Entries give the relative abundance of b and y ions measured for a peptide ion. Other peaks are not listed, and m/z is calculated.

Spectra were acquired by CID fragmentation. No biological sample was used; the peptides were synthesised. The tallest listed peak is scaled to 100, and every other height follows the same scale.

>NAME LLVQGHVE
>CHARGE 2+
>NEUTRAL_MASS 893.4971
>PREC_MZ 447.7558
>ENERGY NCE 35
148.060 = 6 "y1+"
227.175 = 46 "b2+"
247.129 = 2 "y2+"
326.244 = 12 "b3+"
334.672 = 31 "y6++"
374.229 = 12 "b7++"
384.188 = 3 "y3+"
391.214 = 5 "y7++"
441.209 = 19 "y4+"
454.302 = 2 "b4+"
569.268 = 30 "y5+"
648.383 = 3 "b6+"
668.336 = 100 "y6+"
747.451 = 8 "b7+"
781.420 = 4 "y7+"
//

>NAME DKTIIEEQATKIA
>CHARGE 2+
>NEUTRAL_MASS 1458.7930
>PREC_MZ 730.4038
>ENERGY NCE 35
244.129 = 3 "b2+"
316.192 = 5 "y6++"
331.234 = 3 "y3+"
345.177 = 3 "b3+"
350.697 = 1 "b6++"
415.219 = 6 "b7++"
432.282 = 2 "y4+"
445.235 = 4 "y8++"
458.261 = 8 "b4+"
479.248 = 1 "b8++"
501.777 = 2 "y9++"
503.319 = 4 "y5+"
514.767 = 2 "b9++"
558.319 = 12 "y10++"
565.290 = 4 "b10++"
571.345 = 17 "b5+"
608.843 = 2 "y11++"
629.338 = 36 "b11++"
631.377 = 7 "y6+"
672.890 = 41 "y12++"
685.880 = 100 "b12++"
700.388 = 16 "b6+"
760.420 = 6 "y7+"
829.430 = 4 "b7+"
889.463 = 12 "y8+"
957.489 = 6 "b8+"
1002.547 = 15 "y9+"
1028.526 = 11 "b9+"
1115.631 = 6 "y10+"
1129.573 = 25 "b10+"
1216.678 = 8 "y11+"
1257.668 = 12 "b11+"
//

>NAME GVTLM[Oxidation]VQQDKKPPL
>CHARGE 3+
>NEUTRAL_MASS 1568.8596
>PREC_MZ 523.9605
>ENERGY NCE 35
157.097 = 2 "b2+"
258.145 = 4 "b3+"
326.207 = 3 "y3+"
371.229 = 2 "b4+"
413.245 = 5 "y7++"
477.274 = 8 "y8++"
518.264 = 100 "b5+"
526.809 = 2 "y9++"
600.326 = 22 "y10++"
617.333 = 2 "b6+"
656.868 = 19 "y11++"
707.392 = 77 "y12++"
745.391 = 2 "b7+"
//